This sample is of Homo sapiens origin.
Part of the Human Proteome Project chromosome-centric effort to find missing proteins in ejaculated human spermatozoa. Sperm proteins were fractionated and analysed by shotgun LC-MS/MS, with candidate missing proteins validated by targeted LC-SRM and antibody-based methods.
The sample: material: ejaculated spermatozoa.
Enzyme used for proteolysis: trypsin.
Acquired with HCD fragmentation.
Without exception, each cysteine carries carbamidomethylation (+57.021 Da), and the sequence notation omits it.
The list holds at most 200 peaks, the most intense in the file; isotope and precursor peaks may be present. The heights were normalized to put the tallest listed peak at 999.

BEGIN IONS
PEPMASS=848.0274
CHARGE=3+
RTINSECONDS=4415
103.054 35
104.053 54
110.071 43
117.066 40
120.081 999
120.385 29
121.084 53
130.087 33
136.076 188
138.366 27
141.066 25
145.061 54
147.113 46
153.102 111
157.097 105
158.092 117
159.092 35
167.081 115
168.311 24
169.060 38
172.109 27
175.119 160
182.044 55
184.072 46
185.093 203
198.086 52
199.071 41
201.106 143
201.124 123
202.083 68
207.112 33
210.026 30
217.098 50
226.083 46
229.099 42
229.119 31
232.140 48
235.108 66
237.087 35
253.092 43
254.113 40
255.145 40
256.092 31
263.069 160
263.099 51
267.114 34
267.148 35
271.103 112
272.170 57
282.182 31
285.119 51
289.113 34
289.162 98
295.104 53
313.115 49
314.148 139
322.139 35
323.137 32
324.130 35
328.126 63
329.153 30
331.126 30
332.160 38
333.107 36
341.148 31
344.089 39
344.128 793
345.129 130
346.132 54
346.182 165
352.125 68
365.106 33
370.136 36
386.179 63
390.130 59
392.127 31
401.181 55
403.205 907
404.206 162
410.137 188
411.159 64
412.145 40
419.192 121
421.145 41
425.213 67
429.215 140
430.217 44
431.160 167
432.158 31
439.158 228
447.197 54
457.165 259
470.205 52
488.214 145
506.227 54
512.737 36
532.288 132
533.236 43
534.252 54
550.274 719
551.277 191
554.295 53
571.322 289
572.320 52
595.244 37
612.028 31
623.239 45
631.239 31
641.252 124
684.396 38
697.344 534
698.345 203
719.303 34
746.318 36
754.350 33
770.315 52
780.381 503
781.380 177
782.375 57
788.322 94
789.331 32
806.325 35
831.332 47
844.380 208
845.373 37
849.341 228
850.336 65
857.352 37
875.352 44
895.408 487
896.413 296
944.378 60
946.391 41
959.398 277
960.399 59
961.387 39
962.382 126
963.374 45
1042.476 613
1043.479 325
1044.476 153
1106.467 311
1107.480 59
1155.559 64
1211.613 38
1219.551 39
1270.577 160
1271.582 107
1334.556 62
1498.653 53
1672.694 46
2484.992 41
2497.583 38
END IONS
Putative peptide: EGGSGSPSFSSPMDIFDM(ox)FFGGGGR - 90%
Mods: oxidation on M18; Molecular formula: C110H156N28O38S2; Precursor error: +1.1 ppm; Share of listed intensity explained: 72%; Backbone bonds with an ion: 13 of 24; Measured neutral mass: 2541.060 Da
Fragment assignments:
| m/z | ion |
|---|---|
| 120.081 | imm. F |
| 403.205 | y5 |
| 344.128 | int PMD |
| 550.274 | y6 |
| 1042.476 | y10-CH4SO |
| 697.344 | y7 |
| 780.381 | y8-CH4SO |
| 895.408 | y9-CH4SO |
| 1043.479 | y10-CH4SO M+1 |
| 1106.467 | y10 |
| 896.413 | y9-CH4SO M+1 |
| 959.398 | y9 |
| 457.165 | b6-H2O |
| 844.380 | y8 |
| 185.093 | int SP |
| 698.345 | y7 M+1 |
| 551.277 | y6 M+1 |
| 410.137 | int FDM(ox) |
| 781.380 | y8-CH4SO M+1 |
| 431.160 | int SPMD |
| 346.182 | y4 |
| 404.206 | y5 M+1 |
| 175.119 | y1 |
| 1270.577 | y12-CH4SO |
| 263.069 | int DM(ox) |
| 1044.476 | y10-CH4SO M+2 |
| 201.106 | int PM-CO |
| 314.148 | int PSF-H2O |
| 345.129 | int PMD M+1 |
| 962.382 | b11-H2O |
| 641.252 | b8-H2O |
| 201.124 | int DI-CO |
| 419.192 | int SPSF |
| 158.092 | y1-NH3 |
| 167.081 | int SP-H2O |
| 1271.582 | y12-CH4SO M+1 |
| 157.097 | int SP-CO |
| 289.162 | y3 |
| 788.322 | b9-H2O |
| 202.083 | int GGS |
| 235.108 | int SF |
| 1155.559 | y11-CH4SO |
| 386.179 | y5-NH3 |
| 960.399 | y9 M+1 |
| 506.227 | int PSFSS |
| 104.053 | imm. M |
| 145.061 | int GS |
| 346.132 | int PMD M+2 |
| 121.084 | imm. F M+1 |
| 217.098 | int SF-H2O |
| 313.115 | b4-H2O |
| 232.140 | y2 |
| 184.072 | int GGS-H2O |
| 226.083 | b3-H2O |
| 875.352 | b10-H2O |
| 229.099 | int PM |
| 117.066 | int GS-CO |
| 1219.551 | y11 |
| 169.060 | b2-H2O |
| 332.160 | int PSF |
| 370.136 | b5-H2O |
| 322.139 | int SFS |
| 806.325 | b9 |
| 289.113 | int GSGS |
| 719.303 | int PMDIFD |
| 207.112 | int SF-CO |
| 789.331 | b9-H2O M+1 |
| 229.119 | int DI |
| 329.153 | y4-NH3 |
| 331.126 | b4 |